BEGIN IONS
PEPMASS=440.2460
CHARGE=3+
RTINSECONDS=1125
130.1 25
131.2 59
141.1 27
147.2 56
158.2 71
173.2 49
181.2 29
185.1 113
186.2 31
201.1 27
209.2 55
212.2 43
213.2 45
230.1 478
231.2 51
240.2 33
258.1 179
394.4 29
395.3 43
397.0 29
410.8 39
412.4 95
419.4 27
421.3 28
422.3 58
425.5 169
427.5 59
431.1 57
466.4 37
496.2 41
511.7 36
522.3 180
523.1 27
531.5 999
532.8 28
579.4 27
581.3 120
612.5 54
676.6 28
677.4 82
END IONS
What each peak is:
* 147.2 = y1
* 394.4 = y3-H2O
* 412.4 = y3
* 427.5 = y7^2
* 466.4 = b4
* 522.3 = y9-H2O^2
* 531.5 = y9^2
* 579.4 = b5
* 581.3 = y10^2
* 612.5 = y5
Potential peptides:
1. [Carbamidomethyl]-TVAHIQTVQHK | highly likely
Modifications: carbamidomethylation on the N-terminus | Monoisotopic mass: 1317.7153 Da | Mass error: +0.6 ppm | Intensity explained: 45% | Bonds covered: 7 of 10 | Protein's organism: Mus musculus | Precursor neutral mass: 1317.716 Da

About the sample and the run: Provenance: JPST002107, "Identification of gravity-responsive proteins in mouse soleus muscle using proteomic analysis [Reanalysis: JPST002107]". Source species: Mus musculus. Recorded for this sample: strain: C57BL/6J; material: soleus muscle; treatment: spaceflight. The protease used was trypsin. Which instrument? LTQ Orbitrap Elite. Fragment masses are of low resolution, good to about 0.5 m/z.